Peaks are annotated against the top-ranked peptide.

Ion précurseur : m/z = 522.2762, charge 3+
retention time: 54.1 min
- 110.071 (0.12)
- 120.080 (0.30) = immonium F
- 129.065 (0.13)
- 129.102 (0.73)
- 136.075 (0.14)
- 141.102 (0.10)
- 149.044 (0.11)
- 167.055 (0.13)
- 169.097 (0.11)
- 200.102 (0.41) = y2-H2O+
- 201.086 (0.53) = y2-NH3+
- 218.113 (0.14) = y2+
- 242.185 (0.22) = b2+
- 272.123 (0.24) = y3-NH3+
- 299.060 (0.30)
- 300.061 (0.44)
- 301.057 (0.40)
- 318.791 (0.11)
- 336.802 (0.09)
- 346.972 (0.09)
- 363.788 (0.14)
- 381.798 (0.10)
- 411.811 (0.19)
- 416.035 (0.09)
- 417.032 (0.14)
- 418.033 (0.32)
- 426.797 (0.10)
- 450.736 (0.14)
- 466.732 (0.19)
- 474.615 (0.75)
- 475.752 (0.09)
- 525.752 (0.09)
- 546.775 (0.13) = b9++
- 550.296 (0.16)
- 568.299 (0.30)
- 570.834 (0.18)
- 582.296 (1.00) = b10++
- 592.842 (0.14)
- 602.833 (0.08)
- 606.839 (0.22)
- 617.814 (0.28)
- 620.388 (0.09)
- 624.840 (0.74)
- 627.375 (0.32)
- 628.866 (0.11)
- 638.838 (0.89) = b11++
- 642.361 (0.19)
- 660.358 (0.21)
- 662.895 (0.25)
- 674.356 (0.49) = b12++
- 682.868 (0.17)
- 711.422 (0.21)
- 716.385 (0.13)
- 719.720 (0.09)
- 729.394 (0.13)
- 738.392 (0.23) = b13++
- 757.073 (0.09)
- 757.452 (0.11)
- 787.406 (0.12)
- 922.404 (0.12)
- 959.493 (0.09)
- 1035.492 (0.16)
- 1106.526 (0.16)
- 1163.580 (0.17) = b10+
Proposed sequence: LKM[Oxidation]FGIDRDAIAQA
Confidence in the match: 0.90
Alternatives: nothing close
PTMs: oxidation on M3; Formula: C68H113N19O21S; Calculated monoisotopic mass: 1563.8079 Da; Error: -0.7 ppm; Intensity explained: 32%; Bond coverage: 6 of 13; From protein: Transketolase (TKT, P29401); Organism: Homo sapiens; Measured neutral mass: 1563.807 Da

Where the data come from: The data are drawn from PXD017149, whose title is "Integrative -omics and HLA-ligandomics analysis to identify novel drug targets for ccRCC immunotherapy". Sample source (organism): Homo sapiens. Experimental condition: material: tumor tissue; clinical group: clear cell renal cell carcinoma; extract: HLA class II peptides (Tü39 and L243 immunoprecipitation). Digestion protocol: none (no protease). Data were collected with HCD fragmentation on LTQ Orbitrap.